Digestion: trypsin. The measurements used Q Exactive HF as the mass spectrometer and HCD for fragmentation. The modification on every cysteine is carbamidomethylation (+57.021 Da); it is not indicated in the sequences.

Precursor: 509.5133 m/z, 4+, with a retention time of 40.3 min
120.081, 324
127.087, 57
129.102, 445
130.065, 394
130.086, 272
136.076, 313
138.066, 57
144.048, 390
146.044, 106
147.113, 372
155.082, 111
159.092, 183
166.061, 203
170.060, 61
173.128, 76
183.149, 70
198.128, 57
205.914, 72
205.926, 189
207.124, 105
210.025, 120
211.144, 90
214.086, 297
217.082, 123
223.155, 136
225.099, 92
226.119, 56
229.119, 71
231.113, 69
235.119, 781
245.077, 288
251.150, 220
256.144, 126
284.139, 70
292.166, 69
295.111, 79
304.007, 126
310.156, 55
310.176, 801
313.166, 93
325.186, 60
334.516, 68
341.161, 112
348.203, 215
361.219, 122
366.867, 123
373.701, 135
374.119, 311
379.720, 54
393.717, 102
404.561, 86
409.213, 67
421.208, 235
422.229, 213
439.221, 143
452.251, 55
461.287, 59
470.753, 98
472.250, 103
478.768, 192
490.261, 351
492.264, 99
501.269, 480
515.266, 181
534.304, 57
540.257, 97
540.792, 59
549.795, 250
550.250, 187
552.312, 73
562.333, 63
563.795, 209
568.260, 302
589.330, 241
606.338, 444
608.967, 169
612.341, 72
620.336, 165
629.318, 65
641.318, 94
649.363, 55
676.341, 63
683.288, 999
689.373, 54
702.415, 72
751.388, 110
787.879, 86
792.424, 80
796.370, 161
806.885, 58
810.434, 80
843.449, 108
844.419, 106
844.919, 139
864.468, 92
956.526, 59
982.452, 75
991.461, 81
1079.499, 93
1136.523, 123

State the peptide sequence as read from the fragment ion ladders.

Precursor m/z = 509.5133, charge = 4+, neutral mass = 2034.024 Da.

y series, read from the C-terminus, starting from water plus a proton (19.018):
y1 147.113: +128.095 = K
y2 310.176: +163.063 = Y
y3 439.221: +129.045 = E
y4 568.260: +129.039 = E
y5 683.288: +115.028 = D
y6 796.370: +113.082 = L/I
y7 982.452: +186.082 = W
y8 1079.499: +97.047 = P
y9 1136.523: +57.024 = G
Subtracting the last y ion from MH+: 898.51 = a stretch of undetermined residues

b-ion ladder, read starting at the N-terminus, from a single proton (1.007):
b2 211.144: +210.137 = a gap that may be L/I + P (this step gives no order)
b3 348.203: +137.059 = H
b4 461.287: +113.084 = L/I
b5 562.333: +101.046 = T
b? 956.526: +394.193 = a stretch of undetermined residues

Across the two ladders, b 562.333 to the complement of y 1136.523: 337.18 = a stretch of undetermined residues

Reading, N- to C-terminus: {210.137}HLT{337.18}GPWLDEEYK (unresolved stretches are given as masses). Mass does not tell L from I, so L stands for either.

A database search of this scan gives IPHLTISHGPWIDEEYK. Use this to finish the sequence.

The gap of 210.137 is IP, calculated 210.137.
The gap of 337.18 is ISH, calculated 337.175.
Calculated mass 2034.021 Da; observed 2034.024 Da.

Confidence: very high
Fragment ions: 147.113 [y1], 310.176 [y2], 439.221 [y3], 568.260 [y4], 683.288 [y5], 796.370 [y6], 982.452 [y7], 1079.499 [y8], 540.257 [y8^2], 1136.523 [y9], 787.879 [y13^2], 844.419 [y14^2], 608.967 [y15^3], 641.318 [y16^3], 211.144 [b2], 348.203 [b3], 461.287 [b4], 562.333 [b5], 956.526 [b9], 478.768 [b9^2], 620.336 [b11^2], 129.102 [y1-H2O], 130.086 [y1-NH3], 292.166 [y2-H2O], 421.208 [y3-H2O], 550.250 [y4-H2O], 183.149 [a2], 341.161 [internal GPW], 374.119 [internal DEE], 649.363 [internal PHLTIS], 136.076 [immonium Y], 159.092 [immonium W], 844.919 [y14^2 isotope]